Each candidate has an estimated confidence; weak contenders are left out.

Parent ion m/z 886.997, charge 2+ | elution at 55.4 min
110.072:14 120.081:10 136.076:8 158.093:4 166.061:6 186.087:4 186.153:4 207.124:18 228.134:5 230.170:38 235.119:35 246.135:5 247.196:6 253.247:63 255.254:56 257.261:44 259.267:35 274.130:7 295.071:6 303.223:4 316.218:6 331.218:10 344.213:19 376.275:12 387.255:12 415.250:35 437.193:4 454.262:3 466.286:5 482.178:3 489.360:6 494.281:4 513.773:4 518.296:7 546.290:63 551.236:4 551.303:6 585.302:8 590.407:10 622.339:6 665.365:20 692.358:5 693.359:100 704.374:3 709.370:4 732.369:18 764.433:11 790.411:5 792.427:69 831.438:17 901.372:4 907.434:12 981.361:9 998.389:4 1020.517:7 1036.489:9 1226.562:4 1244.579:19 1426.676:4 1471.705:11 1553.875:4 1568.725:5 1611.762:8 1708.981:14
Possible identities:
#1 (tmt)-TYGASM(ox)DLVTLK(tmt) (confidence 90%)
Mods: a TMT 6/10/11-plex tag on the N-terminus, oxidation on M6 and a TMT 6/10/11-plex tag on K12
Calculated mass: 1771.9796 Da
Share of listed intensity explained: 14%
Bond coverage: 8 of 11
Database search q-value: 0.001
Neutral mass: 1771.979 Da
Ion assignments:
m/z 376.275: y1
m/z 489.360: y2
m/z 590.407: y3
m/z 331.218: b1
m/z 494.281: b2
m/z 551.303: b3
m/z 622.339: b4
m/z 709.370: b5
m/z 907.434: b7-CH4SO
m/z 1020.517: b8-CH4SO
m/z 303.223: a1
m/z 466.286: a2
m/z 136.076: Y immonium
m/z 230.170: tag ion

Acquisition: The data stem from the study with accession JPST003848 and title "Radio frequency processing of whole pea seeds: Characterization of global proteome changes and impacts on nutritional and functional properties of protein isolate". The specimen is from Lathyrus oleraceus subsp. oleraceus. Sample details: material: seed protein isolate. For digestion, trypsin was used. The instrument in this experiment was Q Exactive.